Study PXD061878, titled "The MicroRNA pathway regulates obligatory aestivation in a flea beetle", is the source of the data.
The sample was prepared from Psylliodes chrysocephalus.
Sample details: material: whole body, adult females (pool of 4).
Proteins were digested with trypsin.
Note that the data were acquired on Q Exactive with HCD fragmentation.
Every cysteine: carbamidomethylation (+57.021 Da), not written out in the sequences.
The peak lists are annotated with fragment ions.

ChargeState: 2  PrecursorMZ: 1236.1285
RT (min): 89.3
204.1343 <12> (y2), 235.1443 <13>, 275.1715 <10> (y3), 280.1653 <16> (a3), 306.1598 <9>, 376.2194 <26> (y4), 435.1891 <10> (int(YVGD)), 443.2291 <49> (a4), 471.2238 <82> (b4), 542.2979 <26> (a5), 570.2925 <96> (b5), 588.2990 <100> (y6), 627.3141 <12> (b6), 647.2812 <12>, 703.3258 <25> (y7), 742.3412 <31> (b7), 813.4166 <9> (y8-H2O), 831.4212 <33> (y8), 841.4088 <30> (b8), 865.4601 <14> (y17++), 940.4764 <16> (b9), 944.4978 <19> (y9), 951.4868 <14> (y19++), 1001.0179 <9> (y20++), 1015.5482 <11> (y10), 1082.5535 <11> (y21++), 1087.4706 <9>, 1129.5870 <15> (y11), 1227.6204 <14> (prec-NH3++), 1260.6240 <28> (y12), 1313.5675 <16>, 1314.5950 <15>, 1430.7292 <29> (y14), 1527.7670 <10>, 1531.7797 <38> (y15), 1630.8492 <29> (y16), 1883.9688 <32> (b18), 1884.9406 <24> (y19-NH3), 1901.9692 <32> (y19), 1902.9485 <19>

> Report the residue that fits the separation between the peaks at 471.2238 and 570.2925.
gap=99.0687; residue=valine (V); residue mass=99.0684

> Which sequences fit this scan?
1. (-17.03)-QPVYVGDVVTGIMNAIKDPDTAGK, probability 99%

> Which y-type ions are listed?
y2, y3, y4, y6, y7, y8, y9, y10, y11, y12, y14, y15, y16, y17, y19, y20 and y21.